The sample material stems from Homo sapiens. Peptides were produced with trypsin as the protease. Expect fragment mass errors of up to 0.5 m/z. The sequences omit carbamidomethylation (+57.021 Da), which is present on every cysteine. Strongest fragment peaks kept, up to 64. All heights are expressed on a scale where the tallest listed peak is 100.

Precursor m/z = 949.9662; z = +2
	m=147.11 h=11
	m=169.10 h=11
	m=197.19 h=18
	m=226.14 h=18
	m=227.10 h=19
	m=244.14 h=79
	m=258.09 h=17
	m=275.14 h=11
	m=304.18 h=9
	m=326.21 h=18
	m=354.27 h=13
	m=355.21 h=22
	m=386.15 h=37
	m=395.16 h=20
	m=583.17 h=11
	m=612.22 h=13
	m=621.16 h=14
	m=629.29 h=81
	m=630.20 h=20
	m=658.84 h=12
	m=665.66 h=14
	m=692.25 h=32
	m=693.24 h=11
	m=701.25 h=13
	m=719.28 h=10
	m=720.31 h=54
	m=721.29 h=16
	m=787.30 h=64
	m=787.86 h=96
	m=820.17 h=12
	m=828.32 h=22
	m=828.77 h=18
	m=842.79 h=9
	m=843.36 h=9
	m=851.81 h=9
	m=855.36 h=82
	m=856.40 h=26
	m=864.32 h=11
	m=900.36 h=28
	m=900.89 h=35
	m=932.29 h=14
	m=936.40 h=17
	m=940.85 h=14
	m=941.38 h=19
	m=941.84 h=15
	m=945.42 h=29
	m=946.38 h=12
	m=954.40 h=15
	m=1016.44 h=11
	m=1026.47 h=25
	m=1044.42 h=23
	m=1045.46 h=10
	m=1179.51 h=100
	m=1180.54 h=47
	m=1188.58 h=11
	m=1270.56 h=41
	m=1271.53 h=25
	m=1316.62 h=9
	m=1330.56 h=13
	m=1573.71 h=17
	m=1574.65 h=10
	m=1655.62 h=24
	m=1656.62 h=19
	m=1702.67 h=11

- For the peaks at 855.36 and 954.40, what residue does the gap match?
  Peak-to-peak difference 99.04; matches valine (V), residue mass 99.07.

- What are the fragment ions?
  y1+ 147.11, a2+ 169.10, b2+ 197.19, y2-H2O+ 226.14, y2-NH3+ 227.10, y2+ 244.14, b3+ 326.21, y3-H2O+ 354.27, y3-NH3+ 355.21, a4+ 395.16, b5+ 583.17, y5-NH3+ 612.22, y5+ 629.29, y5+ isotope 630.20, y11++ 658.84, a6+ 692.25, b6+ 720.31, b6+ isotope 721.29, y13++ 787.86, b14++ 828.32, y14++ 851.81, y7+ 855.36, y7+ isotope 856.40, y15++ 900.89, y8-H2O+ 936.40, p-H2O++ 940.85, b8+ 945.42, b8+ isotope 946.38, y8+ 954.40, b9-H2O+ 1026.47, b9+ 1044.42, b9+ isotope 1045.46, y10+ 1179.51, y10+ isotope 1180.54, b11+ 1270.56, b11+ isotope 1271.53, y11+ 1316.62, y13+ 1573.71, y13+ isotope 1574.65, b14+ 1655.62, b14+ isotope 1656.62, y14+ 1702.67

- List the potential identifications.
  VPEPCHPKVPEPCQPK (0.99)

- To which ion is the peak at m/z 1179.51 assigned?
  mz=1179.51; ion=y10+; description=the last 10 residues (PKVPEPCQPK), charge 1+

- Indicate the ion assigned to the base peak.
  mz=1179.51; ion=y10+; description=the last 10 residues (PKVPEPCQPK), charge 1+

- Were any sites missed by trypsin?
  The enzyme failed to cut after K8, giving a count of 1.